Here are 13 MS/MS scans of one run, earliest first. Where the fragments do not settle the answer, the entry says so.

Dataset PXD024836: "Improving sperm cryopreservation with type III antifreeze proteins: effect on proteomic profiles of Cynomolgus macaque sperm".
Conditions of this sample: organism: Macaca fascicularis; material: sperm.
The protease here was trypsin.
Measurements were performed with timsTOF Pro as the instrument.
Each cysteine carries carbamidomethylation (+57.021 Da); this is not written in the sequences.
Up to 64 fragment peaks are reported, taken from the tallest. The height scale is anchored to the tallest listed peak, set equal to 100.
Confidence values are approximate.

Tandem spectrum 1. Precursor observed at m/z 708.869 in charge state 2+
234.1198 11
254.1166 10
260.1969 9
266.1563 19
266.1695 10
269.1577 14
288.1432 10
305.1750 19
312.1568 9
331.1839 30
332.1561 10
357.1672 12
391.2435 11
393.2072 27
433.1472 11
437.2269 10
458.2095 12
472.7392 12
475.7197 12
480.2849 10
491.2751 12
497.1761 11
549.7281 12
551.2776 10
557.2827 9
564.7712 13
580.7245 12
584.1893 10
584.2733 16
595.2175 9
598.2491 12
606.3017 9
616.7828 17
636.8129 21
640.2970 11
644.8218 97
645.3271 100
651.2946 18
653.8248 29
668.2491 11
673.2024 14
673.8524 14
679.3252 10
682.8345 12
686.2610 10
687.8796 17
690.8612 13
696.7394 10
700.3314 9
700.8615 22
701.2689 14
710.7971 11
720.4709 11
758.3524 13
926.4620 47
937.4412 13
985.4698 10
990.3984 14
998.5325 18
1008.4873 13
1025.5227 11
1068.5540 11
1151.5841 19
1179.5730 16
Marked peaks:
- y3, 305.18
- y5, 491.28
- y6, 606.30
- y9, 937.44
- y11, 1151.58
- y12++, 644.82
- b2, 266.16
- b4, 480.28
- b8, 926.46
- b9, 1025.52
- b9-NH3, 1008.49
- int S[-18.0106]YV, 332.16
- y12++ isotope, 645.33
Proposed sequence: KHTLS[-18.0106]YVDVSTGK [low] or KHT[-18.0106]LSYVDVSTGK [very low]
Same sequence; the site is what is uncertain.

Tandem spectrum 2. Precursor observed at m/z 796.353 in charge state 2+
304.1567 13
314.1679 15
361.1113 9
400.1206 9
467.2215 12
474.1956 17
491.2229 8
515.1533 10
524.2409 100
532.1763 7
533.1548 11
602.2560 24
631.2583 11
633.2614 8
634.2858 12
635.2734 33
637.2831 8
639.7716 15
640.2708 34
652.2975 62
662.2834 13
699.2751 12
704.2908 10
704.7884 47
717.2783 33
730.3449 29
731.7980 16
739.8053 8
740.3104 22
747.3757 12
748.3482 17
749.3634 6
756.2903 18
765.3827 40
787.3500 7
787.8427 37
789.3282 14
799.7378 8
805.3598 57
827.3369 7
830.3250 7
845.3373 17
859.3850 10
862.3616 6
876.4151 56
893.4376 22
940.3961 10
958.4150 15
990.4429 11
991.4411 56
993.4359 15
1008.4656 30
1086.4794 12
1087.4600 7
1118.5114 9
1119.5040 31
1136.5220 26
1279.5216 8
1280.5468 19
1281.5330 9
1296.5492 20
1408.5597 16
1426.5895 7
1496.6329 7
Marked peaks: no ion series assigned
Proposed sequence: no peptide assigned

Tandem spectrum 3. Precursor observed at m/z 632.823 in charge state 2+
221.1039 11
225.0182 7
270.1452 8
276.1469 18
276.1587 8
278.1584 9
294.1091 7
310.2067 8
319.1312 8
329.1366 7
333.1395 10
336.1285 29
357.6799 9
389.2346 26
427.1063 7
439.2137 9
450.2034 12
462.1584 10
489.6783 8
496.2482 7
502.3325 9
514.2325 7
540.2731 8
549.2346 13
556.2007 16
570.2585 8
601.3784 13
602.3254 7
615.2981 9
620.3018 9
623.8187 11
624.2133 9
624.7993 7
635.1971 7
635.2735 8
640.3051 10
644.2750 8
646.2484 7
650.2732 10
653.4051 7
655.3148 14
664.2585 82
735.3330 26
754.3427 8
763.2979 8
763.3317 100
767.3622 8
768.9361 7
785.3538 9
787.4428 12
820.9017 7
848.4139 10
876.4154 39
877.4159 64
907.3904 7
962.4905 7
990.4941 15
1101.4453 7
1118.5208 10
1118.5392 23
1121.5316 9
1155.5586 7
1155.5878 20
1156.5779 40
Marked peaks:
- y2, 276.16
- y3, 389.23
- y4, 502.33
- y5, 601.38
- y7, 787.44
- b2, 221.10
- b3, 336.13
- b6, 549.23
- b7, 664.26
- b8, 763.33
- b9, 876.42
- b11, 1118.54
- b7-H2O, 646.25
- a8, 735.33
- prec-H2O++, 623.82
Proposed sequence: HT[-18.0106]DAAADVLLEK [moderate] or HTD[-18.0106]AAADVLLEK [very low]
Same sequence; the site is what is uncertain.

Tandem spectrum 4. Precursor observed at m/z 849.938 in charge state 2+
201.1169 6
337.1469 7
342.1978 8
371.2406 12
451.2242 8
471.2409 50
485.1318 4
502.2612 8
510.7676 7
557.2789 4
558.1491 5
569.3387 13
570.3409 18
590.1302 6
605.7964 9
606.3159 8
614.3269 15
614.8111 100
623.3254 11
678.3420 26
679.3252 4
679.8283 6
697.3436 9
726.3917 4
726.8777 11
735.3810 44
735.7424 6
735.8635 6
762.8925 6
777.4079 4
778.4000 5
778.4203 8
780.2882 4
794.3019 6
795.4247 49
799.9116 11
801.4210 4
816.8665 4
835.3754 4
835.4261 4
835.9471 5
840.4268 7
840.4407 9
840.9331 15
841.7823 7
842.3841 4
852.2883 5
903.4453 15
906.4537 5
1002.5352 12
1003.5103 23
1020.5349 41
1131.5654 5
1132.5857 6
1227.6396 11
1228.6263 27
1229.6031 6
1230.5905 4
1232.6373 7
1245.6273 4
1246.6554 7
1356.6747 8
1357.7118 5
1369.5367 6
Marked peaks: no ion series assigned
Proposed sequence: unidentified

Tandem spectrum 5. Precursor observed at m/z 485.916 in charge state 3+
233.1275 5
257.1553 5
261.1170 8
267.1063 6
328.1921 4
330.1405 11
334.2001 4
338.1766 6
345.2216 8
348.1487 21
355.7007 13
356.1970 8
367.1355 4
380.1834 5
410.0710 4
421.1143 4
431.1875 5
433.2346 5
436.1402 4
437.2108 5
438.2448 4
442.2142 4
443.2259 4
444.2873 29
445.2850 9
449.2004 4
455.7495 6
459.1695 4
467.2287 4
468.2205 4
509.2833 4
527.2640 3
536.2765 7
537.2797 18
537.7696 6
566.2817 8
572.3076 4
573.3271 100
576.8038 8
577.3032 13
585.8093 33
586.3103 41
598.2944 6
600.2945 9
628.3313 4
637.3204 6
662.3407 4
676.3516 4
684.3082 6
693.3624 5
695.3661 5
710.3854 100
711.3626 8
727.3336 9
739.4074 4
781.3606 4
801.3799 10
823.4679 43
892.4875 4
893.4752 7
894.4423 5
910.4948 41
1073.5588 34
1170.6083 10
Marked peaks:
- y3, 345.22
- y4, 444.29
- y5, 573.33
- y6, 710.39
- y6++, 355.70
- y7, 823.47
- y8, 910.49
- y8++, 455.75
- y9, 1073.56
- y9++, 537.28
- y10, 1170.61
- y10++, 585.81
- b8++, 442.21
- y2-NH3, 257.16
- y3-NH3, 328.19
- y6-NH3, 693.36
- y8-H2O, 892.49
- y8-NH3, 893.48
- y10-H2O++, 576.80
- y10-NH3++, 577.30
- int HE, 267.11
- int PYS-H2O, 330.14
- int SLH, 338.18
- int PYS, 348.15
- int HEVA, 437.21
- int STPY, 449.20
- int PYSLH, 598.29
- int PYSLHE, 727.33
- y10++ isotope, 586.31
Proposed sequence: PSTPYSLHEVAVR [high]

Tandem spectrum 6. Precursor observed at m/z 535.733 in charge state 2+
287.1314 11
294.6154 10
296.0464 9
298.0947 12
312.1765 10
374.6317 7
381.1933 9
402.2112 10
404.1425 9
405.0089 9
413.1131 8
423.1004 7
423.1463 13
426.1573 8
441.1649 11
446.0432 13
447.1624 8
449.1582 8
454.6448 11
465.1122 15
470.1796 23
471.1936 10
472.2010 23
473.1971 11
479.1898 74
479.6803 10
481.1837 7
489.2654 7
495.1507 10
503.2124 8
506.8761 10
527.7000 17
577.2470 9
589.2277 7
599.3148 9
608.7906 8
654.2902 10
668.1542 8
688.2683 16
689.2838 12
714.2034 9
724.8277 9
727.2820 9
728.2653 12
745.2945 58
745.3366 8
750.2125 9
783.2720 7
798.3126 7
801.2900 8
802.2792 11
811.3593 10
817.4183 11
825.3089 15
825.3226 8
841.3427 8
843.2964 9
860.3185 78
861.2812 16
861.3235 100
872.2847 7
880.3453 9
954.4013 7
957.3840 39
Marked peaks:
- y2, 312.18
- y3, 472.20
- y5, 688.27
- y6, 745.29
- y7, 860.32
- y8, 957.38
- y8++, 479.19
- y6-H2O, 727.28
- y6-NH3, 728.27
- y7-NH3, 843.30
- y8-H2O++, 470.18
Proposed sequence: IPDGTDCHR [very high]

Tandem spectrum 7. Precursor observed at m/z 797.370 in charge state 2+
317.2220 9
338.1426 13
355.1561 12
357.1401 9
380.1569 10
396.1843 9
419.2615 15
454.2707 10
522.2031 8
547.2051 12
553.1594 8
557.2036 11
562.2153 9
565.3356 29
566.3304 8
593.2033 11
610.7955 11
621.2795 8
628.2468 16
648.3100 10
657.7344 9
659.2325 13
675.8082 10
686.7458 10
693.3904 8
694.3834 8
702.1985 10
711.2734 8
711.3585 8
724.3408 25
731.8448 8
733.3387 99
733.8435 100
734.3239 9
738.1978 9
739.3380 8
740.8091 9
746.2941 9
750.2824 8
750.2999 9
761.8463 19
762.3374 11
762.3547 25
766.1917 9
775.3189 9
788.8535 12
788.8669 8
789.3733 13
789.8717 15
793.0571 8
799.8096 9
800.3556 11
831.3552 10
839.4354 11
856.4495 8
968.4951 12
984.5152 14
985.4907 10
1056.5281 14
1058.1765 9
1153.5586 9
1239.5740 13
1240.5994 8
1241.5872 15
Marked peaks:
- y3, 317.22
- y5, 565.34
- y6, 693.39
- y7, 856.45
- y8, 984.52
- y13++, 733.34
- b4, 355.16
- y7-NH3, 839.44
- y10-NH3, 1153.56
- y12-H2O++, 675.81
- y13-H2O++, 724.34
- prec-NH3++, 788.87
- y13++ isotope, 733.84
- prec-NH3++ isotope, 789.37
- prec-NH3++ 2nd isotope, 789.87
Proposed sequence: AGPES[-18.0106]DAQYQFTGIK [low] or AGPESD[-18.0106]AQYQFTGIK [very low] or AGPE[-18.0106]SDAQYQFTGIK [very low]
Same sequence; the site is what is uncertain.

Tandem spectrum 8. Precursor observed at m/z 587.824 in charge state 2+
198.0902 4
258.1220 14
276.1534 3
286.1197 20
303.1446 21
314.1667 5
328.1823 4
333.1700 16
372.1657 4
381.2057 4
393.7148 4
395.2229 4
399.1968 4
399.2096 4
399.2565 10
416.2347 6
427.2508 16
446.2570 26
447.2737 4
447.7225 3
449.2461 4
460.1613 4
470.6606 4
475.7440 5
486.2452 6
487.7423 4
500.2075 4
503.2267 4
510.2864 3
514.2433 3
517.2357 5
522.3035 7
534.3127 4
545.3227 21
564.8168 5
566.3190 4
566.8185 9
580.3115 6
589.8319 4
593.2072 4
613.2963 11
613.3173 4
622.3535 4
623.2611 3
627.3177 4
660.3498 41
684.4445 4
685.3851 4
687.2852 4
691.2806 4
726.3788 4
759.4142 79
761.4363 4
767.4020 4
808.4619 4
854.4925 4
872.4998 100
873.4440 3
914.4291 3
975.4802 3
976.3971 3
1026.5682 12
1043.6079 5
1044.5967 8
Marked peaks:
- y2, 276.15
- y3, 333.17
- y4, 446.26
- y5, 545.32
- y6, 660.35
- y7, 759.41
- y8, 872.50
- y9, 1043.61
- y9++, 522.30
- b2, 303.14
- b3, 416.23
- y8-H2O, 854.49
- y9-NH3, 1026.57
- b2-NH3, 286.12
- b3-NH3, 399.20
- b5-NH3, 613.30
- int VDV, 314.17
- int IVD, 328.18
- int IVDV, 427.25
Proposed sequence: MK[+43.0058]IVDVIGEK [high]

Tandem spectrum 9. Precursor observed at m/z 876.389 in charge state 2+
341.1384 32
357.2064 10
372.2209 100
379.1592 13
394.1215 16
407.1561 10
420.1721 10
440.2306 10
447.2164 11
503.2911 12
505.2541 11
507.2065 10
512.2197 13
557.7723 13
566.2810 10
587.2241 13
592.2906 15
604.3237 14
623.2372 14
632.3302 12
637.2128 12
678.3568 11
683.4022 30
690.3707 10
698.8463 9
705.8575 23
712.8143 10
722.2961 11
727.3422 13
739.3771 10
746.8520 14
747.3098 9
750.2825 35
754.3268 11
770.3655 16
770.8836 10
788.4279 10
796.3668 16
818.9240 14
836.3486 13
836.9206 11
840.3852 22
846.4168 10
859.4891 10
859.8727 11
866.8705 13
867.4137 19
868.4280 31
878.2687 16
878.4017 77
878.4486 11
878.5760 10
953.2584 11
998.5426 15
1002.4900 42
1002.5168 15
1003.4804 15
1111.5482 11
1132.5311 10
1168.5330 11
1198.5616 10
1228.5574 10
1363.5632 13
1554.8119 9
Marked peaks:
- y4, 503.29
- y5, 632.33
- y8, 1002.49
- b3, 394.12
- b4, 507.21
- b6, 750.28
- y10-NH3, 1228.56
- a6, 722.30
Proposed sequence: DDYLDQPCLETINR [high]

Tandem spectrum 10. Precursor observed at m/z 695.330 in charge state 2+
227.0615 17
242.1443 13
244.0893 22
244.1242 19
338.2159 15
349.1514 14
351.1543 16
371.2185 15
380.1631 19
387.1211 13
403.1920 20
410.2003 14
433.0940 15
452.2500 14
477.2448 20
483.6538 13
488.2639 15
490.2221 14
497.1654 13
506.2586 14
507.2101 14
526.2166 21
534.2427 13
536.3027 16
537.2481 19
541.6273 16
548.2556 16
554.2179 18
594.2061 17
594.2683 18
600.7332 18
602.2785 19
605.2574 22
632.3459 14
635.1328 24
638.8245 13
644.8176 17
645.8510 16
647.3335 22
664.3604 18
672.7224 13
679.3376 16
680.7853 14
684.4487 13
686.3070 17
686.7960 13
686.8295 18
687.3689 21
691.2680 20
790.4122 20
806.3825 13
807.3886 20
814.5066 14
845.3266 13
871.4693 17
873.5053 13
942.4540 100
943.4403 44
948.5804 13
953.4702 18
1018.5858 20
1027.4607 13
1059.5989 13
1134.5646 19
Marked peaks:
- y4, 536.30
- y5, 664.36
- y7, 942.45
- b3, 349.15
- y5-NH3, 647.33
- prec-NH3++, 686.83
Proposed sequence: SNFVYDQFIEK [moderate]

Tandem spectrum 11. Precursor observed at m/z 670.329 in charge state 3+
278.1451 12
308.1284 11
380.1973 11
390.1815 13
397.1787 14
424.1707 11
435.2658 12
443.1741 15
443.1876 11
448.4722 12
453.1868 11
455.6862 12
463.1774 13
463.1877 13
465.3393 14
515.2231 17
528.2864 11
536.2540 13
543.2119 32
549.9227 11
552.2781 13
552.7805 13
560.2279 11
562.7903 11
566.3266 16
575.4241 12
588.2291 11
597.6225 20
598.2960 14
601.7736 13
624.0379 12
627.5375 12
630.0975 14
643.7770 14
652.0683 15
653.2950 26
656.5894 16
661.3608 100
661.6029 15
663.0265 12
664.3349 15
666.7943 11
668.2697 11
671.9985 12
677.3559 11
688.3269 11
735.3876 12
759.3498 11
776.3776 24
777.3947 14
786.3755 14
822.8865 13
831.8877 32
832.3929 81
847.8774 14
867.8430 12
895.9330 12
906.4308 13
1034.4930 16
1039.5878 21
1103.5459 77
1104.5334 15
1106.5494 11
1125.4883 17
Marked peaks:
- y3, 435.27
- y5, 661.36
- y6, 776.38
- y9, 1103.55
- y9++, 552.28
- y14++, 831.89
- y15++, 895.93
- y15+++, 597.62
- b6, 735.39
- b8, 906.43
- y6-NH3, 759.35
- y14-H2O++, 822.89
- prec-H2O+++, 664.33
- int QGNP, 397.18
- int PT[-18.0106]FD, 443.19
- int YQGN, 463.19
- y9++ isotope, 552.78
Proposed sequence: AFKPYQGNPT[-18.0106]FDPEFIR [very low]

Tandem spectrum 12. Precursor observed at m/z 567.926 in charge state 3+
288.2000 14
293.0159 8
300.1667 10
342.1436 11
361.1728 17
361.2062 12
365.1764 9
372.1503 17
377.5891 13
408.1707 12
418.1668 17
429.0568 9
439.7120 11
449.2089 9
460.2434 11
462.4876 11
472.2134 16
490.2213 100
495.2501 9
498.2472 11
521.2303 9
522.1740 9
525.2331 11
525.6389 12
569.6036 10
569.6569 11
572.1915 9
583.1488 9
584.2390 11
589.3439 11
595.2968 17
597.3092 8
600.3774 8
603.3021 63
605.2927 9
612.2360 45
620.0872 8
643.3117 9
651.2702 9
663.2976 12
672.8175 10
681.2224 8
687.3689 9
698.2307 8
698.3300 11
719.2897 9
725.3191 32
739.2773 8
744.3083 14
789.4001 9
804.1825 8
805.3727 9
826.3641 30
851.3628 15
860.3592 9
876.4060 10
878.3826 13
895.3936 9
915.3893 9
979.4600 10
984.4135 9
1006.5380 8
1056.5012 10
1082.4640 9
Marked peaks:
- y4, 490.22
- y5, 603.30
- y7, 876.41
- b5, 612.24
- b6, 725.32
- b7, 826.36
- y4-H2O, 472.21
- y10-H2O++, 605.29
- b8-H2O, 895.39
- a5, 584.24
- int N[-17.0265]HLT, 449.21
Proposed sequence: ETFN[-17.0265]HLTSWLEDAR [very low]

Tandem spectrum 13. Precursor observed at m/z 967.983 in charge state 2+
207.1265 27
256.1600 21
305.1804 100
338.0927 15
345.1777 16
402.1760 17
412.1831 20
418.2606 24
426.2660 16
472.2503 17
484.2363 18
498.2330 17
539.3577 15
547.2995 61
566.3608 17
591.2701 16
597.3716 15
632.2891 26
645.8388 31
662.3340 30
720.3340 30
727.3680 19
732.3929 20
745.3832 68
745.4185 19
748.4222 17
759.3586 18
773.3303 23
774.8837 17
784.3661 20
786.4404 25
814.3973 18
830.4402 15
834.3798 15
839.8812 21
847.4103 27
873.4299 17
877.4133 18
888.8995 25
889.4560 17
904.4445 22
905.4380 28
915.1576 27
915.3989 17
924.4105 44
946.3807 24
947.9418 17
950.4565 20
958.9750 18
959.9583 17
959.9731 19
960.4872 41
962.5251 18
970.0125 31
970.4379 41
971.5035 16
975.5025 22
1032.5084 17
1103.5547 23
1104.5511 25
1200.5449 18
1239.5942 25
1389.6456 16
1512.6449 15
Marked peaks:
- y3, 305.18
- y4, 418.26
- y5, 547.30
- y6, 662.33
- y8, 904.44
- y9, 975.50
- y10, 1103.55
- y15++, 847.41
- b5, 632.29
- b6, 745.38
- b8, 960.49
- b6-H2O, 727.37
- b7-H2O, 814.40
- prec-H2O++, 958.98
- y10 isotope, 1104.55
Proposed sequence: LQFN[+0.9840]QLSQAELDELASK [low] or LQFNQ[+0.9840]LSQAELDELASK [very low] or LQ[+0.9840]FNQLSQAELDELASK [very low]
Same sequence; the site is what is uncertain.